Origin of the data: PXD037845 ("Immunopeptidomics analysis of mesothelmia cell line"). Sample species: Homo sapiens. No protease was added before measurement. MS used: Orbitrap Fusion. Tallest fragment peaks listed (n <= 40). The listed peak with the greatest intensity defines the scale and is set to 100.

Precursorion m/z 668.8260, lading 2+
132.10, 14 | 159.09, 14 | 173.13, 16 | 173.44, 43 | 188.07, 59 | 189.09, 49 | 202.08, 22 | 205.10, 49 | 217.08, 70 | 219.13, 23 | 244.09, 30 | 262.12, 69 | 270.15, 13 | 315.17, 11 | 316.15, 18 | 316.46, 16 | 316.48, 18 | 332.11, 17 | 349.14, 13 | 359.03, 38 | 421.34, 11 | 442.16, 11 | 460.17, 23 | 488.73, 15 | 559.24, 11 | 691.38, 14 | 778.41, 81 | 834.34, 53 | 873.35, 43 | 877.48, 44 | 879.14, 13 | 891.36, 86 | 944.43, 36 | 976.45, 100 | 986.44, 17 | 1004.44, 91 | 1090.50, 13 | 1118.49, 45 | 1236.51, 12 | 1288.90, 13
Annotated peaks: 205.10 y1 | 262.12 y2 | 691.38 y6 | 778.41 y7 | 877.48 y8 | 217.08 b2 | 332.11 b3 | 460.17 b4 | 559.24 b5 | 442.16 b4-H2O | 944.43 b9-H2O | 189.09 a2 | 315.17 internal QVS | 159.09 imm(W)
First choice: SEDQVSKTSIGW (prob. 99%)
Mods: none
Theoretical neutral mass: 1335.6307 Da
Bond coverage: 7 of 11
From protein: Dual E2 ubiquitin-conjugating enzyme/E3 ubiquitin-protein ligase BIRC6 (BIRC6, Q9NR09)
Protein's organism: Homo sapiens
Measured neutral mass: 1335.637 Da
Order not fixed by the main ion series: S1-E2, K7-I10